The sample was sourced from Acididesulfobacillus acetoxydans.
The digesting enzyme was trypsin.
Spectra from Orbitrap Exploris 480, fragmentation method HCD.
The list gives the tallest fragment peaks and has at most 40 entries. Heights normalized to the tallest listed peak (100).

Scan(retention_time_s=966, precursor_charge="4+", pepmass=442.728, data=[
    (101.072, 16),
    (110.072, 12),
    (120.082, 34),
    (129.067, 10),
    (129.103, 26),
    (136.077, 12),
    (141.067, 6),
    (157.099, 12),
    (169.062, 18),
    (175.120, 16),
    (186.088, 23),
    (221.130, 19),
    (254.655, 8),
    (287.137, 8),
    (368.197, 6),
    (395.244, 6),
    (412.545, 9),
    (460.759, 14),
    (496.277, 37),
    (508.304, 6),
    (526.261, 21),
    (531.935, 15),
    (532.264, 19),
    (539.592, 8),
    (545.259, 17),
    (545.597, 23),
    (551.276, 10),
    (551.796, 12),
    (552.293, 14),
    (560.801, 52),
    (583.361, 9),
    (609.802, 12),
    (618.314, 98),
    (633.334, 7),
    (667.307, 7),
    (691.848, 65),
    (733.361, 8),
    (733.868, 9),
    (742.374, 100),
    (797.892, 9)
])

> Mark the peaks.
imm Q (101.07), imm F (120.08), a2 (129.10), b2 (157.10), y1 (175.12), int. GQ (186.09), y2-NH3 (287.14), b4-H2O (368.20), y10^3+ (412.55), y7^2+ (460.76), y8^2+ (496.28), b14^3+ (531.94), b14^3+ iso1 (532.26), y9-H2O^2+ (551.80), y9-H2O^2+ iso1 (552.29), y9^2+ (560.80), y10-NH3^2+ (609.80), y10^2+ (618.31), y11^2+ (691.85), y12-H2O^2+ (733.36), y12-H2O^2+ iso1 (733.87), y12^2+ (742.37), y13-NH3^2+ (797.89)

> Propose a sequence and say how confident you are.
#1 VGQTFDEAFRNAKER, probability 0.99

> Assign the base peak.
The identity of the m/z 742.374 peak is y12^2+: the last 12 residues (TFDEAFRNAKER), charge 2+.